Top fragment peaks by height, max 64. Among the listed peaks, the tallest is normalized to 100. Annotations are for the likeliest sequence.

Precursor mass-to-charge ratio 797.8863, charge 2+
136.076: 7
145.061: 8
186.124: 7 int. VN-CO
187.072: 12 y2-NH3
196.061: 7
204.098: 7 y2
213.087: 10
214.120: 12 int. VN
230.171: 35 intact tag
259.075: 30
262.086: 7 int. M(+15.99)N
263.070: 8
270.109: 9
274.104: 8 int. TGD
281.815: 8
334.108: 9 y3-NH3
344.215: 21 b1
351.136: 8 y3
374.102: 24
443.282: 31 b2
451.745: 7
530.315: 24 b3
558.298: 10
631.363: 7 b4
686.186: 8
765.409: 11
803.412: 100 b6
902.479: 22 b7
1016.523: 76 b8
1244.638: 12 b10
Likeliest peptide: (+229.16)-NVSTGDVNVEM(+15.99)NA
Confidence: 99%
Mods: a TMT 6/10/11-plex tag on the N-terminus and oxidation on M11
Calculated mass: 1593.7507 Da
Error: +4.6 ppm
Bonds covered: 9 of 12
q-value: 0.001
Neutral mass: 1593.758 Da
Termini: one end was not made by the enzyme

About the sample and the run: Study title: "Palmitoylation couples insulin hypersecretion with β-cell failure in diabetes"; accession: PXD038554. The sample originates from Mus musculus. Sample details: material: pancreatic islets; extract: acyl-RAC palmitoylated protein enrichment. Proteolytic enzyme: trypsin. The instrument in this experiment was Q Exactive HF.